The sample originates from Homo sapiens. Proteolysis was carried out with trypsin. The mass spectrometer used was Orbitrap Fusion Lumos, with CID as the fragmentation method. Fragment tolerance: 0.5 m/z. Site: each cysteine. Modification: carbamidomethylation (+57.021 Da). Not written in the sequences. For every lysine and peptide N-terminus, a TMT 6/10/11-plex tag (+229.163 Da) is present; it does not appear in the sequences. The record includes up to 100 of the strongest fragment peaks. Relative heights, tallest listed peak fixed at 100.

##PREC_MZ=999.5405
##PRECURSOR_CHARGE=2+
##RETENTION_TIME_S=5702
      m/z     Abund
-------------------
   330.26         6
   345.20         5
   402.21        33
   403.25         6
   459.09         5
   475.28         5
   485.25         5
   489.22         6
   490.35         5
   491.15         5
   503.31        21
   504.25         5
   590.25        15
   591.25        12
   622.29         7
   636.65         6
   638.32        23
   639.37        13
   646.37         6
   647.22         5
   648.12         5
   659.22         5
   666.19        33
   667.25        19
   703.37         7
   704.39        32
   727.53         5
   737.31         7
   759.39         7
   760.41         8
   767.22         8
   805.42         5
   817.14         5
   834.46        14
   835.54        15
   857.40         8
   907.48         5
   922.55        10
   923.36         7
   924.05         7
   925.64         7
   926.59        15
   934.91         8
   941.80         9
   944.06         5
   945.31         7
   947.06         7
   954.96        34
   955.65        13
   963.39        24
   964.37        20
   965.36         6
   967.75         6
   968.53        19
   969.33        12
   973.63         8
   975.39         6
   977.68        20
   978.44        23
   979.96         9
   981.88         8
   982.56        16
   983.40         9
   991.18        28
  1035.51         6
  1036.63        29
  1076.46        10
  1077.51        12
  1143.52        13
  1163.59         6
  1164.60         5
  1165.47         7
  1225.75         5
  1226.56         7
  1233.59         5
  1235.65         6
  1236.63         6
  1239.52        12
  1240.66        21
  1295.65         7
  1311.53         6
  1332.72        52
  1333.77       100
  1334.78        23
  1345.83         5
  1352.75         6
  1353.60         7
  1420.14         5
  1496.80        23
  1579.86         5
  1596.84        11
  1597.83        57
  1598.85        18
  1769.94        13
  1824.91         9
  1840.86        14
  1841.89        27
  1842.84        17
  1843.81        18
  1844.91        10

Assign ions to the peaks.
b2 = 402.21, b2 M+1 = 403.25, a3 = 475.28, b3-H2O = 485.25, b3 = 503.31, b3 M+1 = 504.25, a4 = 638.32, y6 = 646.37, b4 = 666.19, b4 M+1 = 667.25, y7 = 759.39, b6 = 834.46, y8 = 922.55, y8 M+1 = 923.36, b7-H2O = 945.31, b7 = 963.39, y9 = 1035.51, b8 = 1076.46, y11 = 1235.65, b9 = 1239.52, y12 = 1332.72, b10 = 1352.75, b10 M+1 = 1353.60, y14 = 1596.84, b13 = 1597.83, b13 M+1 = 1598.85

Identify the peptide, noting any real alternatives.
- GDTYPAELYITGSILR - 99%

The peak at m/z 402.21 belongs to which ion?
Assignment for m/z 402.21: b2, i.e. the first 2 residues (GD), charge 1+.

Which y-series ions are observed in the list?
y6, y7, y8, y9, y11, y12 and y14.

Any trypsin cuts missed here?
None.